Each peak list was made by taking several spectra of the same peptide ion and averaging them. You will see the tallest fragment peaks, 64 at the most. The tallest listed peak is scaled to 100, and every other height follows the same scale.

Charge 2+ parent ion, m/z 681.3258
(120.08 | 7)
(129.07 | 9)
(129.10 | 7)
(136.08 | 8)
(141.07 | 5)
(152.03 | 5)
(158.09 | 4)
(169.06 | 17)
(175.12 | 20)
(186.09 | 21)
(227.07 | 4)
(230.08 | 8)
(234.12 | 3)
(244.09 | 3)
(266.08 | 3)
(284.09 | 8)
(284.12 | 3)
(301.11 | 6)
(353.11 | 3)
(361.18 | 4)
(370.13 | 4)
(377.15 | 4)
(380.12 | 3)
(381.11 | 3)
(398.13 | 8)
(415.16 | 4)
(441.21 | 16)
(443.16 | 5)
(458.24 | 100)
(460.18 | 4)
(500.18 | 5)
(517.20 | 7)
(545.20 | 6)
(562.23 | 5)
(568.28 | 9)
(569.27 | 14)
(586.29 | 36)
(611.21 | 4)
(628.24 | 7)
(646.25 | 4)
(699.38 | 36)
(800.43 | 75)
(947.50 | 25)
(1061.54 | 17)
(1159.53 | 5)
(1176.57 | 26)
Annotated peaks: y1 (175.12), y3 (361.18), y4 (458.24), y5 (586.29), y6 (699.38), y7 (800.43), y8 (947.50), y9 (1061.54), y10 (1176.57), b2 (186.09), b3 (301.11), b4 (415.16), b5 (562.23), y4-NH3 (441.21), y5-H2O (568.28), y5-NH3 (569.27), y10-NH3 (1159.53), b2-NH3 (169.06), b3-NH3 (284.09), b4-NH3 (398.13), b5-NH3 (545.20), b6-NH3 (646.25), a2 (158.09), int. DN (230.08), int. QD (244.09), int. PGE (284.12), int. DNF (377.15), imm. F (120.08)
Peptide call: GQDNFTIQPGER
Reliability: firm
Lower-ranked matches: none
Elemental formula: C57H88N18O21
Theoretical neutral mass: 1360.6371 Da
Share of listed intensity explained: 85%
Backbone bonds with an ion: 9 of 11
Order not shown by the fragments: G1-Q2, G10-E11

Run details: The sample was taken from Escherichia coli. Method used for fragmentation: HCD.